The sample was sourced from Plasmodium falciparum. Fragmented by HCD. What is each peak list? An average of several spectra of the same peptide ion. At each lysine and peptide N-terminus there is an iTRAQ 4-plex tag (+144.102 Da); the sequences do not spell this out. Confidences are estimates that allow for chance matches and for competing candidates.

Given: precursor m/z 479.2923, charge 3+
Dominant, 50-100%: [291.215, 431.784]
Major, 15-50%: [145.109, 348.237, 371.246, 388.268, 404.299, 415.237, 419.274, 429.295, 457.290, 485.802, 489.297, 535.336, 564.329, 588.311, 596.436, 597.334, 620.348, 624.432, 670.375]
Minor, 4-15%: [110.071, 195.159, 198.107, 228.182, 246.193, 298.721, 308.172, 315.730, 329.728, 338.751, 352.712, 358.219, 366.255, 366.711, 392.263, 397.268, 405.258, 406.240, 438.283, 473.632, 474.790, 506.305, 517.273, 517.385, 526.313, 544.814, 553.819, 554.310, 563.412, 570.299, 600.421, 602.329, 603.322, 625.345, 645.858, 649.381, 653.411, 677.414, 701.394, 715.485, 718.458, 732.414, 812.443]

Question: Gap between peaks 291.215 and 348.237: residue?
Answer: Spacing 57.022 -> glycine (G), residue mass 57.021.

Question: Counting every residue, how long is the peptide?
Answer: Residues: 12.

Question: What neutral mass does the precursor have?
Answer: Using (m/z − 1.00728) × 3, the mass is 1434.855 Da.

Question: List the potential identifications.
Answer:
  VNVPVIGGHAGK (confidence 0.99)

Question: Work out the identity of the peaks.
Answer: 110.071 imm(H) | 145.109 intact tag | 291.215 y1 | 348.237 y2 | 358.219 b2 | 419.274 y3 | 429.295 a3 | 457.290 b3 | 544.814 b10^2 | 564.329 b11-H2O^2 | 653.411 b5 | 670.375 y6

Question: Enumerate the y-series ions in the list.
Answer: y1, y2, y3 and y6.

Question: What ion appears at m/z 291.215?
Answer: Peak at m/z 291.215, assigned y1: the last residue (K), charge 1+.